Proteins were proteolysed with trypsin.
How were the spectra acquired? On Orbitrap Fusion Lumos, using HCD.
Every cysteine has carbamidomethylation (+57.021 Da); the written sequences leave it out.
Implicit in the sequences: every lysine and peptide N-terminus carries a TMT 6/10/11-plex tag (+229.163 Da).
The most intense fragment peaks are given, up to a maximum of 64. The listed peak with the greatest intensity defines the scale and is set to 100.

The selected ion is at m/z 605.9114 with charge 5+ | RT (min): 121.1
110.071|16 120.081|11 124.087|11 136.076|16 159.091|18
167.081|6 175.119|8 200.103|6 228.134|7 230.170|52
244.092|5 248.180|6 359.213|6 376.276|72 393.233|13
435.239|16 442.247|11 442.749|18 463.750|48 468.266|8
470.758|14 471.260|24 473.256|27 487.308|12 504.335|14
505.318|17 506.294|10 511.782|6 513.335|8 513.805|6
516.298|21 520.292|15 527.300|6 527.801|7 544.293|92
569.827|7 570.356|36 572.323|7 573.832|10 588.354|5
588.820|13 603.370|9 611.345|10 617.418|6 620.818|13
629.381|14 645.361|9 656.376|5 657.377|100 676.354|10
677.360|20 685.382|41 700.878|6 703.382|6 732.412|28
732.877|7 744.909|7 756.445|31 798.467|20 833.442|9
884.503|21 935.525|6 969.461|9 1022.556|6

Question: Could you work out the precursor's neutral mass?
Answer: 3024.521 Da, obtained as 5 × (m/z − 1.00728).

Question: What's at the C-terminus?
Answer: The residue is lysine (K).

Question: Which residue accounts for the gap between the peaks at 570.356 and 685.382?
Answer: The match is asparagine (N) with deamidation: gap 115.026, residue mass 115.027.

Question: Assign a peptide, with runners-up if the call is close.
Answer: {"ENALVQMADGSQAQLAM(+15.99)SHLN(+0.98)GHK": 0.98}

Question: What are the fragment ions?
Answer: immonium H at 110.071 | internal QA at 200.103 | internal VQ at 228.134 | whole tag at 230.170 | internal ADG at 244.092 | b1 at 359.213 | y1 at 376.276 | y6^2 at 468.266 | b2 at 473.256 | y7^2 at 511.782 | y2 at 513.335 | a3 at 516.298 | b3 at 544.293 | y3 at 570.356 | y9-CH4SO^2 at 588.820 | y9^2 at 620.818 | a4 at 629.381 | y10-CH4SO^2 at 645.361 | b4 at 657.377 | y10^2 at 677.360 | y4 at 685.382 | y11-NH3^2 at 732.877 | b5 at 756.445 | y5 at 798.467 | b6 at 884.503 | y6 at 935.525 | y7 at 1022.556